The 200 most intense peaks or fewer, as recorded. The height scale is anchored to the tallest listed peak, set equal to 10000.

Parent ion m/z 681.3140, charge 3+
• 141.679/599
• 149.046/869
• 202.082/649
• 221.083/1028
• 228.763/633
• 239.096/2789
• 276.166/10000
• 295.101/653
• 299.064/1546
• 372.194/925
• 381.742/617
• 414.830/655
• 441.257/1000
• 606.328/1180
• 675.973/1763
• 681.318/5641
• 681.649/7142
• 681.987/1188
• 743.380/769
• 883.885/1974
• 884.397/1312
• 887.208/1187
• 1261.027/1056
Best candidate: NSDNGHGTTTSGVAHSKDTR (confidence 0.60)
Peak labels: b2 (202.08), y2 (276.17), y6^2+ (372.19), precursor^3+ (681.32), precursor^3+ 13C (681.65), precursor^3+ 13C2 (681.99), y6 (743.38), b18^2+ (883.89)

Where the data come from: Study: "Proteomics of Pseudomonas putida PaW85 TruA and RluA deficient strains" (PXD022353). The sample derives from Pseudomonas putida KT2440. Recorded for this sample: strain: PaW85 (KT2440 isogenic); material: whole cells; genotype: truA deletion; medium: M9 glucose + casamino acids; time: mid-log phase. The peptides result from digestion with trypsin. Instrument | LTQ Orbitrap XL.